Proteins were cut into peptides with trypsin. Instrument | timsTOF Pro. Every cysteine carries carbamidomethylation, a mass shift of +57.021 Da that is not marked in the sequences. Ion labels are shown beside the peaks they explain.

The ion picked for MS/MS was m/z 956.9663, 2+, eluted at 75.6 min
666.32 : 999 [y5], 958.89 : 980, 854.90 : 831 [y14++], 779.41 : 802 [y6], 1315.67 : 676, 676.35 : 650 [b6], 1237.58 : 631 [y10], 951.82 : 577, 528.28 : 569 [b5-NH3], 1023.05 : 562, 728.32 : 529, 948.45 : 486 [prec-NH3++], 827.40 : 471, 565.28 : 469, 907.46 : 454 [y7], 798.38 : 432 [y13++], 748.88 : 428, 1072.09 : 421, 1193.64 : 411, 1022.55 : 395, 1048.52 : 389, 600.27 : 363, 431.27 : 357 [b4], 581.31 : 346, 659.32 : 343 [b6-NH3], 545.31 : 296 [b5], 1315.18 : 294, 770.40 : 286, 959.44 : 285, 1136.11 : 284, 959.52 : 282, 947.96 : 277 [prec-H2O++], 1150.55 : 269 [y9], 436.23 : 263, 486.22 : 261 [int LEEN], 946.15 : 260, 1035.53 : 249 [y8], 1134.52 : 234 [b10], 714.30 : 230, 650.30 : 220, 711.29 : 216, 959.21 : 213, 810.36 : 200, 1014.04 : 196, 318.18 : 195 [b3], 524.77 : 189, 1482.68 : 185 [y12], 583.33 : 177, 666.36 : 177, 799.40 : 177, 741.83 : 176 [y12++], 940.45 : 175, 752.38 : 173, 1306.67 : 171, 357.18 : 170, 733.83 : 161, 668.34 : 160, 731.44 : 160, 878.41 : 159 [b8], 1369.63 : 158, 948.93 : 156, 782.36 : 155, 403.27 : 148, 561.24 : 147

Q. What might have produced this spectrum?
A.
* FGIINMSN(+0.98)QQLEENFK (fairly confident)

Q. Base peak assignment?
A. The peak at m/z 666.32 belongs to y5, i.e. the last 5 residues (EENFK), charge 1+.

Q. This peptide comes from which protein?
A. Uncharacterized protein (EDS130_LOCUS32, A0A813M649, Adineta ricciae), residues 261 to 276 (shared; other genes: 1).

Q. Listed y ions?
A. y5, y6, y7, y8, y9, y10, y12, y13 and y14.

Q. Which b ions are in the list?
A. b3, b4, b5, b6, b8 and b10.